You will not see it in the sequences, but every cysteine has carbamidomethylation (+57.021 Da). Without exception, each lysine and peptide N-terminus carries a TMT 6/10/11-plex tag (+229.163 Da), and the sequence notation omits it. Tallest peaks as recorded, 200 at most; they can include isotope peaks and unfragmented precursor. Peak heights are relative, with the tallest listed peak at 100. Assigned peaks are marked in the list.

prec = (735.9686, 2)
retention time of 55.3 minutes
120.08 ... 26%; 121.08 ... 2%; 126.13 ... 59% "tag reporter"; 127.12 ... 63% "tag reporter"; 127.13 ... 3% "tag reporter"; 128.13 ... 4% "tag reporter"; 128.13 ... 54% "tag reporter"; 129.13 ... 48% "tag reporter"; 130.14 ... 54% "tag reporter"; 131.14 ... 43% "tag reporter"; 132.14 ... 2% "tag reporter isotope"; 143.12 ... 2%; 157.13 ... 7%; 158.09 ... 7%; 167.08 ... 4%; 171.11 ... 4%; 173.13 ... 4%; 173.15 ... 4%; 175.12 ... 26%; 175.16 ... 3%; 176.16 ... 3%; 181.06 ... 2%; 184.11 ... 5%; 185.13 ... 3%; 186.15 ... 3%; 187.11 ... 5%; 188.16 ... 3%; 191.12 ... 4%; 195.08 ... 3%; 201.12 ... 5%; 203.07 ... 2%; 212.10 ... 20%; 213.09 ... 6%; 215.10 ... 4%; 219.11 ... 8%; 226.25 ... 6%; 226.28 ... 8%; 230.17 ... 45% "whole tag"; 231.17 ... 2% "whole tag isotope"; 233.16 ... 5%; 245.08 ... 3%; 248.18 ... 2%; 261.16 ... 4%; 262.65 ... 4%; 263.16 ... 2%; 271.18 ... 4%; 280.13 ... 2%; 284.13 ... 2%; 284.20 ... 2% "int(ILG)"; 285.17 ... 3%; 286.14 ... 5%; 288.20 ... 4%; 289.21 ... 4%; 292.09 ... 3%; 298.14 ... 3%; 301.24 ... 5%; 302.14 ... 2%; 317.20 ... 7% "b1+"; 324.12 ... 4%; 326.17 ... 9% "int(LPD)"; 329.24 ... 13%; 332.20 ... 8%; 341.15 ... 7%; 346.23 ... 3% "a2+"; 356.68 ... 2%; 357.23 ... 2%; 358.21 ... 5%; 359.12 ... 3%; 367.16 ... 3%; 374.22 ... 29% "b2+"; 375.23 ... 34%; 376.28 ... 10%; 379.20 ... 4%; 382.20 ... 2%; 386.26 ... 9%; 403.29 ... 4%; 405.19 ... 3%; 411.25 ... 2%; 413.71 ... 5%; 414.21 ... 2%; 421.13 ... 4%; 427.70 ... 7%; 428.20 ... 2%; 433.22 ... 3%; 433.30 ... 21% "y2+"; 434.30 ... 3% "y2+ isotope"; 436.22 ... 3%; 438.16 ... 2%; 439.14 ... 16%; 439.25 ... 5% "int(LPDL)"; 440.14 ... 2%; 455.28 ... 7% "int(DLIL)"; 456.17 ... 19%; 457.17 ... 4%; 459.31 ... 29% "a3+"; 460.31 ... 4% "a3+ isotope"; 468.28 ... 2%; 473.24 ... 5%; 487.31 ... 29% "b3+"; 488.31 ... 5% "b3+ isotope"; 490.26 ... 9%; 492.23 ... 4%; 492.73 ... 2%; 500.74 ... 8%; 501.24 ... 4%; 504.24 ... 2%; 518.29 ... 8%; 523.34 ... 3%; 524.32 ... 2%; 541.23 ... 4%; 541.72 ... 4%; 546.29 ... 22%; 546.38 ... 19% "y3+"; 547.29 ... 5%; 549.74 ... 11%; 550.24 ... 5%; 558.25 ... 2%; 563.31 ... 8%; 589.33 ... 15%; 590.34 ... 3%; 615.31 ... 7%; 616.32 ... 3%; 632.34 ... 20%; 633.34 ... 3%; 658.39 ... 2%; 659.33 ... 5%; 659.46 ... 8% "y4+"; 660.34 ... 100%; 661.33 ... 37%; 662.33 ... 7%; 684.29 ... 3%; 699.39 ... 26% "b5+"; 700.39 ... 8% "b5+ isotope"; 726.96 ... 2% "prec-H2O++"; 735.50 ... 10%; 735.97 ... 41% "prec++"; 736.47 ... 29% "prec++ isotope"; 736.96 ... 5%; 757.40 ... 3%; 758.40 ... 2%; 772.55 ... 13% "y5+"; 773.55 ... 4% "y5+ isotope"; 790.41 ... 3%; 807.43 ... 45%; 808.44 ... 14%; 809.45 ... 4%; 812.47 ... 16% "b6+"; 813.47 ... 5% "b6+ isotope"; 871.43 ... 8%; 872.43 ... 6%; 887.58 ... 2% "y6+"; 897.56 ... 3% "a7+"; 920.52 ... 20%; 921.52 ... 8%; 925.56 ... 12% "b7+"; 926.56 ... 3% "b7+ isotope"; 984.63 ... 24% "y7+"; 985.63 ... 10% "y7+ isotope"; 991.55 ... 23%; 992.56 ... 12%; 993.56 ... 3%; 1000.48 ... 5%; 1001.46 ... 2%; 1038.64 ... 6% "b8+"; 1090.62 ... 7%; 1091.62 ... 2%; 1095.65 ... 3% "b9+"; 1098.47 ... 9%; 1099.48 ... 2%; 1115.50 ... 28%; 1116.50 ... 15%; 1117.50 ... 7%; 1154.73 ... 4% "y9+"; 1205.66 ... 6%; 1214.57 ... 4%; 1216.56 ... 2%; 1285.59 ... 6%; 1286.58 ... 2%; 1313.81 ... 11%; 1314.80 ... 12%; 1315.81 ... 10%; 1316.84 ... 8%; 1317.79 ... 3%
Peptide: SGLPDLILGK
Reliability: high, 99%
Formula: C62[13C]8H121N13[15N]2O18
Monoisotopic mass: 1469.9223 Da
Explained intensity: 42%
Precursor neutral mass: 1469.923 Da
Order not shown by the fragments: none

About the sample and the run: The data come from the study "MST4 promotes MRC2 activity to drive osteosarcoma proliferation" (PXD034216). The biological material was derived from Homo sapiens. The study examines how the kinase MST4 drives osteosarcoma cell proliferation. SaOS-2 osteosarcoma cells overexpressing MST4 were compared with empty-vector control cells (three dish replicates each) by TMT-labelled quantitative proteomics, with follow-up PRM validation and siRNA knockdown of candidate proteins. Sample details: strain: SaOS-2; material: osteosarcoma cells; tmt mix: MST4 overexpression and empty vector control, three replicates each. The proteins were cleaved with trypsin. Mass spectrometer: Orbitrap Fusion. Fragmentation method: HCD.